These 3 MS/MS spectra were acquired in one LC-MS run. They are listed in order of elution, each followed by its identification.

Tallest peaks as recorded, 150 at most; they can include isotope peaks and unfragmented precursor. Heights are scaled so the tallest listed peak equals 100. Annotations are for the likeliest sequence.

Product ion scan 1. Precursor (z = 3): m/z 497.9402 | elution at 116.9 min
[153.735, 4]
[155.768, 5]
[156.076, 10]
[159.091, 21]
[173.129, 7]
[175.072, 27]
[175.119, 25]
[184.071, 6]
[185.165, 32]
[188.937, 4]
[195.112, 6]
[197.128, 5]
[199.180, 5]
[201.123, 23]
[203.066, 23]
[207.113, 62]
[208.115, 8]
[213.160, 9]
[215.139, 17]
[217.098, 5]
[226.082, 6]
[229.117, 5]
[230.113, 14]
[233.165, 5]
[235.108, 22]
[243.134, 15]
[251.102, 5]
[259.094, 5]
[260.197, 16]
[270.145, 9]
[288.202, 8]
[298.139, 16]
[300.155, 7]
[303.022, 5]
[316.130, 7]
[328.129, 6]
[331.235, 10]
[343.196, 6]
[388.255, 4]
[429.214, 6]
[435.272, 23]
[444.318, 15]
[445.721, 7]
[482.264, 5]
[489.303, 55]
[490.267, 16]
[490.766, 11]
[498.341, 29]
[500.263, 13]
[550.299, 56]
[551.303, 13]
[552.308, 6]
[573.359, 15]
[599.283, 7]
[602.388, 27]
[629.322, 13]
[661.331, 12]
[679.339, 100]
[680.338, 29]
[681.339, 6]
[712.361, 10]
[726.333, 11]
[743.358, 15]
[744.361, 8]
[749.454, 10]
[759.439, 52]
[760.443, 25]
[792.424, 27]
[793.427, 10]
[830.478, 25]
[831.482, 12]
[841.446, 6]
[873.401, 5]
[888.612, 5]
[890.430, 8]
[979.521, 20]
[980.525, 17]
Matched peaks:
y(2)+ +LK: 260.197
y(3)+ +Q: 388.255
y(4)+ +T: 489.303
y(5)+ +I: 602.388
y(6)+ +F: 749.454
b(5)+: 629.322
b(6)+ +N: 743.358
b(7)+ +F: 890.430
b(7)++: 445.721
b(4)-H2O+: 482.264
b(6)-NH3+: 726.333
b(7)-NH3+: 873.401
b(6)+ isotope: 744.361
Suggested sequence: KEELENFITQLK [firm]
Mods: none | Molecular formula: C67H110N16O22 | Monoisotopic mass: 1490.7981 Da | Source protein: Signal recognition particle receptor FtsY (ftsY, O67066) | Taxon: Aquifex aeolicus
Probable co-eluting peptide: YAWEIALK, 2+, precursor 497.27. Ions: b(2)+ 235.108, y(3)+ 331.235, y(4)+ 444.318, y(5)+ 573.359, y(6)+ 759.439, y(7)+ 830.478

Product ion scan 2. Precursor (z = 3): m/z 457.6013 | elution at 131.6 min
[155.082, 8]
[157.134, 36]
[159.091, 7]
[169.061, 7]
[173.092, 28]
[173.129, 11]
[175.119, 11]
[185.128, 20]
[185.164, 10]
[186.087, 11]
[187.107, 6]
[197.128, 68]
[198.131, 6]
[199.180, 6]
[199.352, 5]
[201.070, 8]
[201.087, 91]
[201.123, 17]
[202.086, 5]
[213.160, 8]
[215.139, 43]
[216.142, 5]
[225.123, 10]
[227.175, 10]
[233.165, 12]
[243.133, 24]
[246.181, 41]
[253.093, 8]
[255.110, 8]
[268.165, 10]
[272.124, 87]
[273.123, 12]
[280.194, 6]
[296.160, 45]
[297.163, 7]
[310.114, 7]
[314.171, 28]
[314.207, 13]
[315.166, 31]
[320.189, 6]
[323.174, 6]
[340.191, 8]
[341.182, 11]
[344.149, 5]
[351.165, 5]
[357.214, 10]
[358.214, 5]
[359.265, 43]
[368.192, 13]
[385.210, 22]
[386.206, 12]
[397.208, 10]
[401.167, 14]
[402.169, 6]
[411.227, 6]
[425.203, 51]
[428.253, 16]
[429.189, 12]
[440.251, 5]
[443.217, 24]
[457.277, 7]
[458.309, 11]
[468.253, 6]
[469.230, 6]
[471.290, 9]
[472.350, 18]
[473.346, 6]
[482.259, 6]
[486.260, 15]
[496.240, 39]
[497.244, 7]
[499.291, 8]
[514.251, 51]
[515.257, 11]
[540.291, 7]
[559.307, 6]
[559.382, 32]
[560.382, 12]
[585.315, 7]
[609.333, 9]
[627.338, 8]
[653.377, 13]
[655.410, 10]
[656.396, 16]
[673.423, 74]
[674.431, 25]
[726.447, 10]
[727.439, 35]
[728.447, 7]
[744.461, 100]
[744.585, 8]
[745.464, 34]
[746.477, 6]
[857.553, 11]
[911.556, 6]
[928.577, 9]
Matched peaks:
y(2)+ +VK: 246.181
y(3)+ +L: 359.265
y(4)+ +L: 472.350
y(5)+ +S: 559.382
y(5)++: 280.194
y(6)+ +N: 673.423
y(7)+ +A: 744.461
y(8)+ +I: 857.553
y(9)+ +A: 928.577
b(2)+ +EI: 243.133
b(3)+ +A: 314.171
b(4)+ +E: 443.217
b(5)+ +A: 514.251
b(6)+ +I: 627.338
y(6)-H2O+: 655.410
y(6)-NH3+: 656.396
y(7)-H2O+: 726.447
y(7)-NH3+: 727.439
y(9)-NH3+: 911.556
b(2)-H2O+: 225.123
b(3)-H2O+: 296.160
b(4)-H2O+: 425.203
b(5)-H2O+: 496.240
a(2)+: 215.139
IA-CO internal: 157.134
AE-CO internal: 173.092
SL-CO internal: 173.129
IA internal: 185.128
LV-CO internal: 185.164
AN internal: 186.087
LL-CO internal: 199.180
AE internal: 201.087
SL internal: 201.123
LV internal: 213.160
LL internal: 227.175
AEA internal: 272.124
SLL internal: 314.207
NSL internal: 315.166
IAEA internal: 385.210
IANS internal: 386.206
NSLL internal: 428.253
a(2)+ isotope: 216.142
b(3)-H2O+ isotope: 297.163
b(5)-H2O+ isotope: 497.244
b(5)+ isotope: 515.257
y(5)+ isotope: 560.382
y(6)+ isotope: 674.431
y(7)-NH3+ isotope: 728.447
y(7)+ isotope: 745.464
Suggested sequence: EIAEAIANSLLVK [firm]
Mods: none | Molecular formula: C61H107N15O20 | Monoisotopic mass: 1369.7817 Da | Source protein: Arginine biosynthesis bifunctional protein ArgJ (argJ, O67100) | Taxon: Aquifex aeolicus

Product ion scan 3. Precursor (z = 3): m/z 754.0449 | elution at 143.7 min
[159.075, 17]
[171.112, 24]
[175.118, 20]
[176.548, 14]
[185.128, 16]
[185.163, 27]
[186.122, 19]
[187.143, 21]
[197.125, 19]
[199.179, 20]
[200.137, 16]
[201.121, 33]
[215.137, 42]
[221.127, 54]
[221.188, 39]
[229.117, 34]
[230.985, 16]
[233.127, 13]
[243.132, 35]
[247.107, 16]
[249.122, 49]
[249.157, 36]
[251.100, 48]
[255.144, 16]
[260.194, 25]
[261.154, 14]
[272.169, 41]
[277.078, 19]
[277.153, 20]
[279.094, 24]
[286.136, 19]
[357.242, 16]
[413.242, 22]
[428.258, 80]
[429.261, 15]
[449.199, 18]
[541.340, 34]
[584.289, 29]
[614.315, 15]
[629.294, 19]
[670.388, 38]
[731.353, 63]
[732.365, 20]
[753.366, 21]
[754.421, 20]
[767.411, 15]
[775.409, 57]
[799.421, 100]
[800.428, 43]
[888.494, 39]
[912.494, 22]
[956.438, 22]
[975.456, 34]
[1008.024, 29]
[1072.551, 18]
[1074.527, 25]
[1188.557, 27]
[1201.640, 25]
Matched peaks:
y(1)+ +R: 175.118
y(2)+ +P: 272.169
y(3)++ +V: 186.122
y(4)+ +G: 428.258
y(5)+ +L: 541.340
y(6)+ +E: 670.388
y(7)+ +E: 799.421
y(8)+ +I: 912.494
y(9)+ +C[Carbamidomethyl]: 1072.551
b(2)+ +VA: 171.112
b(8)+: 975.456
b(9)+ +V: 1074.527
b(10)+ +N: 1188.557
b(12)++ +C[Carbamidomethyl]I: 731.353
y(2)-NH3+: 255.144
y(4)+ isotope: 429.261
y(7)+ isotope: 800.428
Suggested sequence: VAEFYHDLVNC[Carbamidomethyl]IEELGVPR [good]
Mods: carbamidomethylation on C11 | Molecular formula: C101H154N26O31S | Monoisotopic mass: 2259.0994 Da | Source protein: Succinyl-CoA ligase alpha subunit (sucD1, O67729) | Taxon: Aquifex aeolicus

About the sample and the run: The sample originates from Aquifex aeolicus. Conditions of this sample: strain: VF5; material: cells; medium: SME mineral medium with thiosulfate under H2/CO2; time: late exponential phase; extract: total protein extract (5% SDS), S-Trap digestion. Digestion enzyme: trypsin. Instrument: Q Exactive, HCD.